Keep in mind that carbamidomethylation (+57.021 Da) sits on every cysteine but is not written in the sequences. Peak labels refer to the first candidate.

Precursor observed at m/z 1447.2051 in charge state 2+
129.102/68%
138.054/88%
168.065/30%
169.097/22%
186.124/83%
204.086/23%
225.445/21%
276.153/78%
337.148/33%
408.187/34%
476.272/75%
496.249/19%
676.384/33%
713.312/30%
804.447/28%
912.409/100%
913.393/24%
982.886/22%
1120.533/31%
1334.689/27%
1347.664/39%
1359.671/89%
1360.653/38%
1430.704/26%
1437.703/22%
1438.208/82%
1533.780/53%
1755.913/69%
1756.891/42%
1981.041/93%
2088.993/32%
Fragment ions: 276.15: y2 +KE | 476.27: y4 +TV | 676.38: y6 +TV | 804.45: y7 +Q | 1120.53: y10 +NSD | 1359.67: y13 +PAA | 1430.70: y14 +A | 1981.04: y19 | 496.25: b6 | 912.41: b10 | 1533.78: b16 | 2088.99: b22 | 337.15: b4-NH3 | 408.19: b5-NH3 | 1437.70: parent-H2O^2 | 1438.21: parent-NH3^2 | 169.10: int PA
ID: AQGPAASAEEPKPVEAPAANSDQTVTVKE via the M+1 peak
Estimated confidence: 70%
Runners-up: AQ[Deamidated]GPAASAEEPKPVEAPAANSDQTVTVKE (20%)
Protein: Brain acid soluble protein 1 (BASP1, P80723); Protein positions: 199-227; Taxon: Homo sapiens; Neutral mass: 2892.396 Da (M+1 peak)

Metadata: In terms of species, the sample is from Homo sapiens. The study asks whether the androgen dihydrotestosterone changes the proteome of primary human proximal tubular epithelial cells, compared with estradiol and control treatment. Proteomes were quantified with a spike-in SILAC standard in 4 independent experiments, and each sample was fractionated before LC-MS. The sample: material: primary proximal tubular epithelial cells; method: SILAC spike-in (heavy reference), Q Exactive. Fragmented using HCD.